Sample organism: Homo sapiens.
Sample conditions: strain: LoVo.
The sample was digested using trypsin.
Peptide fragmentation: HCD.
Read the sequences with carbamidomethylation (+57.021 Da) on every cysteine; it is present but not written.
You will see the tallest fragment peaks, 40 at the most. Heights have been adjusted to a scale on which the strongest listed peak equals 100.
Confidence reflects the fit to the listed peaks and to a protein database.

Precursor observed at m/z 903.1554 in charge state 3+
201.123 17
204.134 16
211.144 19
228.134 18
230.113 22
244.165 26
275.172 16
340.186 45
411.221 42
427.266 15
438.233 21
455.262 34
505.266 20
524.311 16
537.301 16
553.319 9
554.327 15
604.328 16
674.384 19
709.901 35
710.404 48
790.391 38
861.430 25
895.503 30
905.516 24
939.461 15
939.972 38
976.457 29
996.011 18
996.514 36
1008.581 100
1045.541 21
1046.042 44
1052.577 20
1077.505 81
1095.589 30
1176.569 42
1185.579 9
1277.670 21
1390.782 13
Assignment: [Carbamyl]-TVLSSHKVLPLEALVTDAGEVTEAGK (0.98)
Explained intensity: 61%
Bond coverage: 14 of 25
Protein: Stalled ribosome sensor GCN1 (GCN1, Q92616)
Protein positions: 610-635
Protein's organism: Homo sapiens
Observed mass: 2706.444 Da
Peak assignments:
201.123 17 internal LS
204.134 16 y2+
211.144 19 internal LP
228.134 18 ?
230.113 22 ?
244.165 26 ?
275.172 16 y3+
340.186 45 internal PLE
411.221 42 internal PLEA
427.266 15 ?
438.233 21 ?
455.262 34 ?
505.266 20 y5+
524.311 16 internal PLEAL
537.301 16 ?
553.319 9 b10++
554.327 15 ?
604.328 16 y6+
674.384 19 b12++
709.901 35 b13++
710.404 48 b13++ isotope
790.391 38 y8+
861.430 25 y9+
895.503 30 b8+
905.516 24 ?
939.461 15 ?
939.972 38 ?
976.457 29 y10+
996.011 18 ?
996.514 36 ?
1008.581 100 b9+
1045.541 21 ?
1046.042 44 ?
1052.577 20 b20++
1077.505 81 y11+
1095.589 30 ?
1176.569 42 y12+
1185.579 9 ?
1277.670 21 ?
1390.782 13 ?